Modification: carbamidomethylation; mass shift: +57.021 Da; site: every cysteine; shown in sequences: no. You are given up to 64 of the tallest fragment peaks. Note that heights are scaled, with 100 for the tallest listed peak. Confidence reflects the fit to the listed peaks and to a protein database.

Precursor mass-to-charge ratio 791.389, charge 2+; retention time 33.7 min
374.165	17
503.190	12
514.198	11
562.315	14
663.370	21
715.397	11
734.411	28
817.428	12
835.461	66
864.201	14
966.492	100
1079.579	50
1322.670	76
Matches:
* MQNELMTATNSLTK: confident
Formula: C64H112N18O24S2
Calculated monoisotopic mass: 1580.7538 Da
Cleavages seen: 7 of 13
Order taken from the database: M1-Q2, N3-E4, N10-K14
What each peak is: 966.492 is y9 | 1322.670 is y12 | 835.461 is y8 | 1079.579 is y10 | 734.411 is y7 | 663.370 is y6 | 562.315 is y5 | 817.428 is y8-H2O | 503.190 is b4

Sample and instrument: Taxon: Arabidopsis thaliana. Conditions of this sample: strain: Col-0; time: 2.5 weeks growth; medium: soil, 16 hour photoperiod. Protease for the digest: trypsin. Acquired on Q Exactive.